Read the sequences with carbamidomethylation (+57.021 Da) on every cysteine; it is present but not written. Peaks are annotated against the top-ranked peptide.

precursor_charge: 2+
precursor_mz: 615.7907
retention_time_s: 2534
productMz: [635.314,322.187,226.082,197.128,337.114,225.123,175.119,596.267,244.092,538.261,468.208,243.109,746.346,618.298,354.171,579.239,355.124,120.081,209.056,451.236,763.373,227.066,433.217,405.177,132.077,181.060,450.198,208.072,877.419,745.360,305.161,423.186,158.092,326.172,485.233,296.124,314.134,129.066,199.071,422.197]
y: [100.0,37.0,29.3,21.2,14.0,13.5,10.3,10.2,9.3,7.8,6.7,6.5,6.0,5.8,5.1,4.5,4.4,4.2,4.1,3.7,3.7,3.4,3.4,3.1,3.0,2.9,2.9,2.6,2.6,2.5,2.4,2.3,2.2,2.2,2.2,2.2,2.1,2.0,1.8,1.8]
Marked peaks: 175.119 is y1 +R, 322.187 is y2 +F, 538.261 is y4 +SE, 635.314 is y5 +P, 763.373 is y6 +Q, 877.419 is y7 +N, 225.123 is b2 +[-17.0265]-QL, 468.208 is b4 +EN, 596.267 is b5 +Q, 158.092 is y1-NH3, 305.161 is y2-NH3, 433.217 is y3-H2O, 745.360 is y6-H2O, 746.346 is y6-NH3, 450.198 is b4-H2O, 579.239 is b5-NH3, 197.128 is a2, 326.172 is a3, 226.082 is int EN-H2O, 243.109 is int NQ, 244.092 is int EN, 296.124 is int PSE-H2O, 314.134 is int PSE, 485.233 is int LENQ, 120.081 is Imm-F
Likeliest peptide: [-17.0265]-QLENQPSEFR - near certain, 99%
PTMs: cyclisation to pyroglutamate on the N-terminus | Monoisotopic mass: 1229.5677 Da | Error: -0.7 ppm | Explained intensity: 83% | Measured neutral mass: 1229.567 Da

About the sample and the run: Species sampled: Homo sapiens. How were the ions fragmented? By HCD.